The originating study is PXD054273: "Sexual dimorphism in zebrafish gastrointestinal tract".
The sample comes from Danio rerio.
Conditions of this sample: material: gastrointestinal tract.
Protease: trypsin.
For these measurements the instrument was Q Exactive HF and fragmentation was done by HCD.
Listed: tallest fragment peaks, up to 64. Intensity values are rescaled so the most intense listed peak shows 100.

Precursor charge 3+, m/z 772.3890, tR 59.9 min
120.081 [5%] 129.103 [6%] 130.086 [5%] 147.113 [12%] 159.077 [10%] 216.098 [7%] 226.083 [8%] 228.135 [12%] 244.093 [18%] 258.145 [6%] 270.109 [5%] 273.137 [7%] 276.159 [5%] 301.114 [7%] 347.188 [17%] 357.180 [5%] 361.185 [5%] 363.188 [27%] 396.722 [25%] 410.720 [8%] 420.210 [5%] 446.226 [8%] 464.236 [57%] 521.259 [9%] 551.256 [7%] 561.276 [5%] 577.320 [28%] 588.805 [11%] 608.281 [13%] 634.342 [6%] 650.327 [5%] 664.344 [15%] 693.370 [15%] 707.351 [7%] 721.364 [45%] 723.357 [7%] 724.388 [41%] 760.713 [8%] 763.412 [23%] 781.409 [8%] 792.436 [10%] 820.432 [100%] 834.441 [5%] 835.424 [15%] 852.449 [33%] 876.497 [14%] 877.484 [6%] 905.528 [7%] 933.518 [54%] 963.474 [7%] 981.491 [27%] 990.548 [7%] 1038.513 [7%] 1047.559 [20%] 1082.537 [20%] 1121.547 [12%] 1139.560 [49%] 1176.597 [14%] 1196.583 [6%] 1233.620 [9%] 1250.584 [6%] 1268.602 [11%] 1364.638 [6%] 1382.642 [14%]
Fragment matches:
147.113 y1 +K
276.159 y2 +E
363.188 y3 +S
464.236 y4 +T
577.320 y5 +I
724.388 y6 +F
852.449 y7 +Q
981.491 y8 +E
1082.537 y9 +T
1139.560 y10 +G
1268.602 y11 +E
1382.642 y12 +N
228.135 b2 +(+57.02)-LG
357.180 b3 +E
608.281 b5 +HN
721.364 b6 +I
361.185 b6 2+
820.432 b7 +V
410.720 b7 2+
933.518 b8 +I
1047.559 b9 +N
1176.597 b10 +E
588.805 b10 2+
1233.620 b11 +G
129.103 y1-H2O
130.086 y1-NH3
258.145 y2-H2O
446.226 y4-H2O
834.441 y7-H2O
835.424 y7-NH3
963.474 y8-H2O
1121.547 y10-H2O
561.276 y10-H2O 2+
1250.584 y11-H2O
1364.638 y12-H2O
723.357 b13-H2O 2+
693.370 a6
792.436 a7
159.077 internal GT
216.098 internal NE-CO
226.083 internal NE-H2O
244.093 internal NE
301.114 internal NEG
120.081 imm(F)
Likeliest peptide: (+57.02)-LGEHNIVINEGTEQFITSEK
Probability: 0.40
Close rivals: LGE(+57.02)HNIVINEGTEQFITSEK (prob. 0.15); LGEH(+57.02)NIVINEGTEQFITSEK (prob. 0.15)
These differ only in where the modification sits.